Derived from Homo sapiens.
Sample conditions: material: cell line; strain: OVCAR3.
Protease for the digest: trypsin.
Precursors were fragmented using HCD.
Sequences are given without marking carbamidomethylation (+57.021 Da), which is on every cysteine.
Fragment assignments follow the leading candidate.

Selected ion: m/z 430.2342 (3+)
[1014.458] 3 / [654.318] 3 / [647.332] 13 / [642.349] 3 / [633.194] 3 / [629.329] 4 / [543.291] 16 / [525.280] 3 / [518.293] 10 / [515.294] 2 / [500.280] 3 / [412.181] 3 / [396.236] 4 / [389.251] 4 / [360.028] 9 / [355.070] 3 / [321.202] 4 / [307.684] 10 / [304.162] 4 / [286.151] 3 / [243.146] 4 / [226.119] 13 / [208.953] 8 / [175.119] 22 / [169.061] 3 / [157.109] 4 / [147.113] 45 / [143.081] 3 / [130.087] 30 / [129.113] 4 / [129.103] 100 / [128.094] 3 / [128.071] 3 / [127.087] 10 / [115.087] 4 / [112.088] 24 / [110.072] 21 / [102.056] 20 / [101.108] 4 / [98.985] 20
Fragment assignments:
* 147.113 = y1
* 389.251 = y3
* 518.293 = y4
* 647.332 = y5
* 543.291 = b4
* 642.349 = b5
* 129.103 = y1-H2O
* 130.087 = y1-NH3
* 500.280 = y4-H2O
* 629.329 = y5-H2O
* 396.236 = b3-H2O
* 525.280 = b4-H2O
* 129.113 = a1
* 515.294 = a4
* 101.108 = imm(K)
* 102.056 = imm(E)
* 112.088 = imm(R-NH3)
Match: RKEEVEENKK (99%)
Precursor mass error: +1.9 ppm | Explained intensity: 64% | From protein: Bromodomain-containing protein 4 (BRD4, O60885) | Protein positions: 553-562 | Protein's organism: Homo sapiens | Neutral mass: 1287.681 Da | Residues whose order the peaks leave open: R1-E4, N8-K9